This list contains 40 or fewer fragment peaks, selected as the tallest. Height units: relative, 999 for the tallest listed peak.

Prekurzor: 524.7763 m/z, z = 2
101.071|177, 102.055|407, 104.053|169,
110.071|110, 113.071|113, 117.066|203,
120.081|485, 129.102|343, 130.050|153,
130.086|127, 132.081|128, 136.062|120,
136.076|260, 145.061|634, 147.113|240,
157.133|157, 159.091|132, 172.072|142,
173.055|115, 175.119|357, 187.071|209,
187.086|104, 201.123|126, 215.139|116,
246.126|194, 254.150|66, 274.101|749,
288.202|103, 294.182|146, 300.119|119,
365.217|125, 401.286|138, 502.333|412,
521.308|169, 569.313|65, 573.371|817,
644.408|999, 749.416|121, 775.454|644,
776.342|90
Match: SGEMAATILR (0.99)
Modified residues: none | Monoisotopic mass: 1047.5383 Da | Error: -0.2 ppm | Observed mass: 1047.538 Da | Residues the ladder does not order: S1-G2
What each peak is:
| m/z | ion |
|---|---|
| 644.408 | y6 |
| 573.371 | y5 |
| 274.101 | b3 |
| 775.454 | y7 |
| 145.061 | b2 |
| 502.333 | y4 |
| 102.055 | Imm-E |
| 175.119 | y1 |
| 187.071 | int(GE) |
| 117.066 | a2 |
| 104.053 | Imm-M |
| 401.286 | y3 |
| 215.139 | int(TI) |
| 288.202 | y2 |

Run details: Proteolysis: trypsin. Acquired on Q Exactive HF with HCD.